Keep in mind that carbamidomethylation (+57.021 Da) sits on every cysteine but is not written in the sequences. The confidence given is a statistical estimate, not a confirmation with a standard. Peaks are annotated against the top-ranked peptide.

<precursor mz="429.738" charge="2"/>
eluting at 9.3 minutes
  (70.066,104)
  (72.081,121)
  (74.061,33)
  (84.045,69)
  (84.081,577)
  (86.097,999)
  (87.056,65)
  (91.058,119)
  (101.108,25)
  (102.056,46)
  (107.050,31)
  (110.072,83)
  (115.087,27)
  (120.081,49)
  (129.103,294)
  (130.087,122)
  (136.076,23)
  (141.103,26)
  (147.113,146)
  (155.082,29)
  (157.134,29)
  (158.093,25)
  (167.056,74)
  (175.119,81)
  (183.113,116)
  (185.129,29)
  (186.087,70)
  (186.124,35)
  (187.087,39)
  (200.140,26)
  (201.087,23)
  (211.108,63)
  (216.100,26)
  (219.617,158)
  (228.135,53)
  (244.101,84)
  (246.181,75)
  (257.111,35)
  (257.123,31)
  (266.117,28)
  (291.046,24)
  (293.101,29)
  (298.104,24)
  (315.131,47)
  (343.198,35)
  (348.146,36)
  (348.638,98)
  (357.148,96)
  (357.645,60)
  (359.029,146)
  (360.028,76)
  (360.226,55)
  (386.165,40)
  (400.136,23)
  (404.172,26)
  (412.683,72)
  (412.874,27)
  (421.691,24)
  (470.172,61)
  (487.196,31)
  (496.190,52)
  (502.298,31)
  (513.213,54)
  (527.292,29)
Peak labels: 147.113 is y1, 246.181 is y2, 360.226 is y3, 502.298 is y5, 228.135 is b2, 129.103 is y1-H2O, 130.087 is y1-NH3, 343.198 is y3-NH3, 211.108 is b2-NH3, 200.140 is a2, 257.123 is internal AAN, 315.131 is internal NEA, 386.165 is internal NEAA, 72.081 is Imm-V, 84.045 is Imm-E-H2O, 84.081 is Imm-K-NH3, 86.097 is Imm-L/I, 87.056 is Imm-N, 101.108 is Imm-K, 102.056 is Imm-E
Proposed sequence: LNEAANVK
ID confidence: near certain, 98%
PTMs: none
Elemental formula: C36H63N11O13
Theoretical neutral mass: 857.4607 Da
Matched intensity: 55%
Backbone bonds with an ion: 5 of 7
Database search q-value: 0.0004
Neutral mass: 857.461 Da
Order not shown by the fragments: L1-N2

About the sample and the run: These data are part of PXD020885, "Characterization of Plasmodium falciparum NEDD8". This sample is of Saccharomyces cerevisiae origin. Sample details: strain: BY4741; material: anti-HA immunoprecipitate of cell lysate; genotype: rub1 deletion expressing HA-tagged P. falciparum NEDD8; treatment: anti-HA immunoprecipitation; medium: YPD; extract: in-gel tryptic digest. Protein digestion was performed with trypsin. Precursors were fragmented using HCD; instrument: Q Exactive HF.